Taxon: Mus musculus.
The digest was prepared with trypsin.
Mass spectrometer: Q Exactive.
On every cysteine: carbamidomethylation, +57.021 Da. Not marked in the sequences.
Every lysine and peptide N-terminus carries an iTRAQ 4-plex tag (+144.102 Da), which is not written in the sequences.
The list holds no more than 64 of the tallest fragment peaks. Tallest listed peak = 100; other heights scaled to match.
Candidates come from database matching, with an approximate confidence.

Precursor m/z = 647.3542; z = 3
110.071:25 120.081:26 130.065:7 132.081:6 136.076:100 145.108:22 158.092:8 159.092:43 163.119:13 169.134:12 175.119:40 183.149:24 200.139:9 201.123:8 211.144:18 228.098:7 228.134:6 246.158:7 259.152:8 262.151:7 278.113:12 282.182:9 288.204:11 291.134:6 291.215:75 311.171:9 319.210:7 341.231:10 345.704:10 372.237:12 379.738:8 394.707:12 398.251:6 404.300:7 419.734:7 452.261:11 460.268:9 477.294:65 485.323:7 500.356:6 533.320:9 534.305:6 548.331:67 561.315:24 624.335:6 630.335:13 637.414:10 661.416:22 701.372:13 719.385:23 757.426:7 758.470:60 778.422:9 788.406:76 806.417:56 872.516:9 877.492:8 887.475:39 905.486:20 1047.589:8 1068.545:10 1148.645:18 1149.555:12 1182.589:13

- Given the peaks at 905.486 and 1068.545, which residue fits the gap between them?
  Between the peaks lies a gap of 163.059, matching tyrosine (Y), for which the residue mass is 163.063.

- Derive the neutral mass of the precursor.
  Using (m/z − 1.00728) × 3, the mass is 1939.041 Da.

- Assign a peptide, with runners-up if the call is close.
  PVGYSASVYNPLAWK - 99%

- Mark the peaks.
  y1 at 291.215, y2 at 477.294, y3 at 548.331, y4 at 661.416, y5 at 758.470, y5^2 at 379.738, y6 at 872.516, b2 at 341.231, b3 at 398.251, b4 at 561.315, b6 at 719.385, b7 at 806.417, b8 at 905.486, b9 at 1068.545, b10 at 1182.589, y2-NH3 at 460.268, b5-H2O at 630.335, b6-H2O at 701.372, b7-H2O at 788.406, b8-H2O at 887.475, a4 at 533.320, a7 at 778.422, a8 at 877.492, int(PL-CO) at 183.149, int(PL) at 211.144, int(YN) at 278.113, int(PLA) at 282.182, imm(Y) at 136.076, imm(W) at 159.092, cleaved tag at 145.108

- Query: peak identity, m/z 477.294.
  mz=477.294; ion=y2; description=the last 2 residues (WK), charge 1+